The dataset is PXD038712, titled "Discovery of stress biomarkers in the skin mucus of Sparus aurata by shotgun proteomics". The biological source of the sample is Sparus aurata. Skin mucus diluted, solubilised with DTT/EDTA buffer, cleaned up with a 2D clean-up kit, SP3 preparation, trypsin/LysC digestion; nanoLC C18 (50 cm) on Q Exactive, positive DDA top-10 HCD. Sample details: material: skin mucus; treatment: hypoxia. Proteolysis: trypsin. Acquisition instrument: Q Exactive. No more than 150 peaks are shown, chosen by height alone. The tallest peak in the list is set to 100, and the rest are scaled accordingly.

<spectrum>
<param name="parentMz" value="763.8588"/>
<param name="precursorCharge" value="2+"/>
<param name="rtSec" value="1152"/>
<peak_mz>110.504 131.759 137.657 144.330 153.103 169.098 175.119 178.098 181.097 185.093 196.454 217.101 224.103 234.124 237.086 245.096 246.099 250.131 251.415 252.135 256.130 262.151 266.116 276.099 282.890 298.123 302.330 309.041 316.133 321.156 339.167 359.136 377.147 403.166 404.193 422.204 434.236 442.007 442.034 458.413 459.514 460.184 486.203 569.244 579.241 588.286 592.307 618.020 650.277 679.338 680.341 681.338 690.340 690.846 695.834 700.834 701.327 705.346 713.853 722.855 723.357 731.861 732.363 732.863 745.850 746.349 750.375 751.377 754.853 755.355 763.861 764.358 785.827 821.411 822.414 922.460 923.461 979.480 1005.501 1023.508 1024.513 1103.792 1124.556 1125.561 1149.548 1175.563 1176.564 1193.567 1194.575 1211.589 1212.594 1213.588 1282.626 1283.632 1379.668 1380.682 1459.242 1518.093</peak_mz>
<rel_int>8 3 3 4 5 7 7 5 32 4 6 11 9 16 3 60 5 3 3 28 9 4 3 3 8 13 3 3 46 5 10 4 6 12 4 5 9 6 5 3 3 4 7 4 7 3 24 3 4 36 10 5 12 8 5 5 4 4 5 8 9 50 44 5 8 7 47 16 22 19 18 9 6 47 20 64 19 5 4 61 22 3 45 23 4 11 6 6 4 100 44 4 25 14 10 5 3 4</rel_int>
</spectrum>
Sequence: M[Oxidation]PASTTTAASGTATSR, probability 99%
PTMs: oxidation on M1
Precursor mass error: -0.8 ppm
Matched intensity: 81%
Bond coverage: 13 of 15
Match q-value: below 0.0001
Organism: Sparus aurata
Assignments: 169.10 is int PA, 175.12 is y1, 181.10 is b2-CH4SO, 217.10 is a2, 245.10 is b2, 246.10 is b2 isotope, 252.14 is b3-CH4SO, 256.13 is int PAS, 262.15 is y2, 298.12 is b3-H2O, 316.13 is b3, 339.17 is b4-CH4SO, 403.17 is b4, 434.24 is y4, 486.20 is b5-H2O, 592.31 is y6, 679.34 is y7, 680.34 is y7 isotope, 690.34 is y15(2+), 690.85 is y15(2+) isotope, 731.86 is parent-CH4SO(2+), 732.36 is parent-CH4SO(2+) isotope, 732.86 is parent-CH4SO(2+) 2nd isotope, 750.38 is y8, 751.38 is y8 isotope, 754.85 is parent-H2O(2+), 755.36 is parent-H2O(2+) isotope, 763.86 is parent(2+), 764.36 is parent(2+) isotope, 821.41 is y9, 822.41 is y9 isotope, 922.46 is y10, 923.46 is y10 isotope, 1005.50 is y11-H2O, 1023.51 is y11, 1024.51 is y11 isotope, 1124.56 is y12, 1125.56 is y12 isotope, 1193.57 is y13-H2O, 1194.58 is y13-H2O isotope, 1211.59 is y13, 1212.59 is y13 isotope, 1213.59 is y13 2nd isotope, 1282.63 is y14, 1283.63 is y14 isotope, 1379.67 is y15, 1380.68 is y15 isotope